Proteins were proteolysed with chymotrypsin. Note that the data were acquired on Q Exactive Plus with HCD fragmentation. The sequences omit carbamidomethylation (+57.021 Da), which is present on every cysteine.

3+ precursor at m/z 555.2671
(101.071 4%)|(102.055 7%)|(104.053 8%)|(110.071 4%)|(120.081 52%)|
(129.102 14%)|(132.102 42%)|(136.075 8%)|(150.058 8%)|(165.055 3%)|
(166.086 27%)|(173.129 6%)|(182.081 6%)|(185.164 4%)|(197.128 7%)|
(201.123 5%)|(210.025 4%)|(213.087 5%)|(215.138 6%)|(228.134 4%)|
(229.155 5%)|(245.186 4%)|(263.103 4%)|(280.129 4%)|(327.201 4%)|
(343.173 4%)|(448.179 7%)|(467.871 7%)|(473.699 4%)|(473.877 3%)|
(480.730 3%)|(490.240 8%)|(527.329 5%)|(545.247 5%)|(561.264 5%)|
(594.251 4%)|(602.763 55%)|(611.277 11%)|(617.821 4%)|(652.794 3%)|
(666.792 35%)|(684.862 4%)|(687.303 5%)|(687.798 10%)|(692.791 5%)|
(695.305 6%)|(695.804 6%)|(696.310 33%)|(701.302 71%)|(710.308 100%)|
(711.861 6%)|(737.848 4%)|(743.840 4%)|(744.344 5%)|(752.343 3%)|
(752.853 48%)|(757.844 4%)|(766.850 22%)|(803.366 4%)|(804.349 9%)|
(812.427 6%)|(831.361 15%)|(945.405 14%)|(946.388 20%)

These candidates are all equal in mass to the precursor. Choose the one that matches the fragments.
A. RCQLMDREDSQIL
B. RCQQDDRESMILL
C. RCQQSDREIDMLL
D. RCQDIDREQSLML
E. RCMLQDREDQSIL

E = RCMLQDREDQSIL. Matched b and y ions by option: 8 for A, 4 for B, 4 for C, 2 for D and 11 for E.

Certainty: confident
Peak identities:
mz,ion
132.102,y1
245.186,y2
448.179,b3
561.264,b4
804.349,b6
480.730,b7^2+
545.247,b8^2+
602.763,b9^2+
666.792,b10^2+
710.308,b11^2+
766.850,b12^2+
594.251,b9-NH3^2+
701.302,b11-H2O^2+
757.844,b12-H2O^2+
173.129,internal SI-CO
201.123,internal SI
101.071,immonium Q
102.055,immonium E
104.053,immonium M